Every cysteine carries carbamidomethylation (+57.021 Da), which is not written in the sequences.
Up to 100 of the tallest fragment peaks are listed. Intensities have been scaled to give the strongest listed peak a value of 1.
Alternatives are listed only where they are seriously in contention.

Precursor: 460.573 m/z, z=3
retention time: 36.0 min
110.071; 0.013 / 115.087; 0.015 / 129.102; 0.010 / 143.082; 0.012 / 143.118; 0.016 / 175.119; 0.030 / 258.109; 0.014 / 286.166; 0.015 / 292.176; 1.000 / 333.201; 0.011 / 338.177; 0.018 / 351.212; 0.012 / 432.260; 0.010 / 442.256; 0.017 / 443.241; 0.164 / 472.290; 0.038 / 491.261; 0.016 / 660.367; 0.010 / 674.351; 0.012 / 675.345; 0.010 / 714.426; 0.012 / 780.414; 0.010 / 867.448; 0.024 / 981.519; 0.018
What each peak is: Imm-H 110.071, a2 115.087, b2 143.082, y1 175.119, y4 472.290, y7 780.414, y8 867.448
Candidate peptides:
1) AAADALSNGHPVTR: 0.90
PTMs: none
Molecular formula: C57H94N20O20
Calculated mass: 1378.6953 Da
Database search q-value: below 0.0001
Protein match: Glycerol-3-phosphate acyltransferase (plsB, P9WI61)
Precursor neutral mass: 1378.697 Da
Order taken from the database: A3-L6, N8-H10, P11-T13

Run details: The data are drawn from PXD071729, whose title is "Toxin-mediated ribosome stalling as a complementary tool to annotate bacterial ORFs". The specimen is from Mycobacterium tuberculosis H37Rv. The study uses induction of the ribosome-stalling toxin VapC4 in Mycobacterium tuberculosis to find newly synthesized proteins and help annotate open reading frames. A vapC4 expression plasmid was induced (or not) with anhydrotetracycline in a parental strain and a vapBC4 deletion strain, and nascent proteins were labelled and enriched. The proteins had been digested by trypsin. Data acquired on Orbitrap Eclipse.